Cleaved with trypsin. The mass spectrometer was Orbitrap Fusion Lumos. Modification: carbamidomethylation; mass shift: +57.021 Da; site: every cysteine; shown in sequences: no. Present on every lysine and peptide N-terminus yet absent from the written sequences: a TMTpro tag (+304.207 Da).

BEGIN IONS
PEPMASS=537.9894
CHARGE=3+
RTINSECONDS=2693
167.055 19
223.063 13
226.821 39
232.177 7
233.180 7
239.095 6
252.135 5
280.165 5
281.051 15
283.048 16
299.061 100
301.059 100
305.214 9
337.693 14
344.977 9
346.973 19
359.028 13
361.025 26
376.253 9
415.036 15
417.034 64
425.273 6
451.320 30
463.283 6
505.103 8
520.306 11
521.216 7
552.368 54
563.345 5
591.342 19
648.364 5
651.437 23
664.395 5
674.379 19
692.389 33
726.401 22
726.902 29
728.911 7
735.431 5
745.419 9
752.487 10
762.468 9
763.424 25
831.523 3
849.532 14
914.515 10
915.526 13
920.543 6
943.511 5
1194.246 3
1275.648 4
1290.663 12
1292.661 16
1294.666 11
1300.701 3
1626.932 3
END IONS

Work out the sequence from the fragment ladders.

Precursor m/z 537.9894, charge 3+, neutral mass 1610.946 Da.

Reading the y ions from the C-terminus, with water plus a proton (19.018) as the start:
y1 451.320: +432.302 = K(+304.21)
y2 552.368: +101.048 = T
y3 651.437: +99.069 = V
y4 752.487: +101.050 = T
y5 849.532: +97.045 = P
Difference between MH+ and the last y ion: 762.42 = an unresolved gap

b ions read from the N-terminal end; the starting point is a proton (1.007):
b1 376.253: +375.246 = A with the terminal +304.21
b2 463.283: +87.030 = S
b3 520.306: +57.023 = G
b4 591.342: +71.036 = A
b5 692.389: +101.047 = T
b6 763.424: +71.035 = A

The spectrum is assigned to ASGATAPTVTK, calculated mass 1610.949 Da.

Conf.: 99%
Assigned peaks: 552.368 (y2+), 692.389 (b5+), 451.320 (y1+), 763.424 (b6+), 651.437 (y3+), 591.342 (b4+), 674.379 (b5-H2O+), 849.532 (y5+), 520.306 (b3+), 752.487 (y4+), 305.214 (whole tag), 745.419 (b6-H2O+), 376.253 (b1+), 463.283 (b2+), 425.273 (y5++), 563.345 (a4+), 735.431 (a6+), 664.395 (a5+), 943.511 (b8-H2O+), 831.523 (y5-H2O+)